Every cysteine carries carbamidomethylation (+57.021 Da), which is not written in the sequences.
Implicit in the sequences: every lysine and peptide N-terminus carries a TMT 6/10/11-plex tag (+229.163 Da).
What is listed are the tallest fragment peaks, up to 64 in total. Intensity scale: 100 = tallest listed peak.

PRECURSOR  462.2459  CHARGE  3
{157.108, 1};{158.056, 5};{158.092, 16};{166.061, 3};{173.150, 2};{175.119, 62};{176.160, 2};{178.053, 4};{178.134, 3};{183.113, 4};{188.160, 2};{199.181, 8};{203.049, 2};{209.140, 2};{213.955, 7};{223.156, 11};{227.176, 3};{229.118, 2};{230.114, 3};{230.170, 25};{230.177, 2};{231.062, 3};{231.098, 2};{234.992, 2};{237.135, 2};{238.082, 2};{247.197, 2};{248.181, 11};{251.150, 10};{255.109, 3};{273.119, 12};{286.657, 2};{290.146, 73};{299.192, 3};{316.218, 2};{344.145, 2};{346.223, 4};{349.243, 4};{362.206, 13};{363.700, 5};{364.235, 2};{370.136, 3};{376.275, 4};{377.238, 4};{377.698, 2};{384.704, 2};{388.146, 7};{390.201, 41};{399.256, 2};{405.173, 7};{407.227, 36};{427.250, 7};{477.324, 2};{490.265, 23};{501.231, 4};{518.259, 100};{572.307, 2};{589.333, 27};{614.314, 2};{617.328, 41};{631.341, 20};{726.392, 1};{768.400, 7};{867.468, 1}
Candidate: CQVHLLDDR - 0.99
Modifications: only the fixed ones
Calculated mass: 1383.7132 Da
Error: +1.9 ppm
Matched intensity: 79%
Bond coverage: 8 of 8
Neutral mass: 1383.716 Da
Residues whose order the peaks leave open: none
Marked peaks:
| m/z | ion |
|---|---|
| 157.11 | y1-H2O |
| 158.09 | y1-NH3 |
| 175.12 | y1 |
| 199.18 | int LL-CO |
| 209.14 | int VH-CO |
| 223.16 | int HL-CO |
| 227.18 | int LL |
| 229.12 | int LD |
| 230.17 | whole tag |
| 231.06 | int DD |
| 237.14 | int VH |
| 251.15 | int HL |
| 273.12 | y2-NH3 |
| 290.15 | y2 |
| 344.15 | int LDD |
| 362.21 | a1 |
| 364.24 | int HLL |
| 377.70 | b4++ |
| 384.70 | y6++ |
| 388.15 | y3-NH3 |
| 390.20 | b1 |
| 405.17 | y3 |
| 490.27 | a2 |
| 501.23 | b2-NH3 |
| 518.26 | b2 |
| 589.33 | a3 |
| 614.31 | y5-NH3 |
| 617.33 | b3 |
| 631.34 | y5 |
| 768.40 | y6 |
| 867.47 | b5 |

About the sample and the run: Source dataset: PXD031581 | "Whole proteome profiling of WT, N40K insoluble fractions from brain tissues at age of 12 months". The origin of the sample is Mus musculus. Insoluble proteome of hippocampus from 12-month-old wild-type and N40K transgenic mice (splicing-related Alzheimer's disease model) was profiled to find protein changes in insoluble fractions. Samples were TMT-multiplexed and fractionated by basic pH reverse-phase chromatography before LC-MS/MS. Sample conditions: run type: fraction series; material: hippocampus; time: 12 months of age; extract: RIPA-insoluble fraction (8 M urea, 2% SDS); tmt mix: wild type and N40K transgenic; fraction: 34. The protein sample was treated with trypsin for digestion. Setup: Q Exactive HF, HCD.